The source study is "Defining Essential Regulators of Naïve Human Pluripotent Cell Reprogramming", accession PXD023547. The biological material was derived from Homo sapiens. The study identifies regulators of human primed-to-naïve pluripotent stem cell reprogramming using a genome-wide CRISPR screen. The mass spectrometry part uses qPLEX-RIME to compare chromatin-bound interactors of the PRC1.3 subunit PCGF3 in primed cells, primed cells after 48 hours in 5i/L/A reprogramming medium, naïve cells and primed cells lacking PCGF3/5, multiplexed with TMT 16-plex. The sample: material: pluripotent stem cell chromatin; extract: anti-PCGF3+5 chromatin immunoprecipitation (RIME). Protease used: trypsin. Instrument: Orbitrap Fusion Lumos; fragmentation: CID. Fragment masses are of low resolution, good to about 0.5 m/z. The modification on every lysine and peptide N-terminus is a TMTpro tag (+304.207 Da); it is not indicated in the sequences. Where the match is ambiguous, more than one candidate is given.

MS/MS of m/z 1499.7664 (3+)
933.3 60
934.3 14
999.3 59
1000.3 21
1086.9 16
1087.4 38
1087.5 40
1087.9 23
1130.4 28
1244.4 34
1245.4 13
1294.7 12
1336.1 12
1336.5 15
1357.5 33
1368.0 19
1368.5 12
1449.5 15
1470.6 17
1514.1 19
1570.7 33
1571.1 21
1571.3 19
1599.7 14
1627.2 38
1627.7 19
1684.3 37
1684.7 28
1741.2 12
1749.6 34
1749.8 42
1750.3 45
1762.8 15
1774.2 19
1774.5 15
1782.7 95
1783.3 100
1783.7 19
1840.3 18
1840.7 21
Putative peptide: ADAQQN[Deamidated]KFNKDQQSAFYEILNMPNLNEEQR (likely, 65%) or ADAQQNKFN[Deamidated]KDQQSAFYEILNMPNLNEEQR (long shot, 5%)
The doubt is over which residue is modified.
Explained peaks (first sequence):
y8	999.3
y9	1130.4
y10	1244.4
y11	1357.5
y12	1470.6
y13	1599.7
y14	1762.8
y24(2+)	1783.3
y25(2+)	1840.7
y28(3+)	1336.5
b6	933.3
b11(2+)	1087.5
b15(2+)	1294.7
b16(2+)	1368.0
b17(2+)	1449.5
b18(2+)	1514.1
b19(2+)	1570.7
b20(2+)	1627.2
b21(2+)	1684.3
b22(2+)	1750.3
b6 iso1	934.3
y8 iso1	1000.3
y10 iso1	1245.4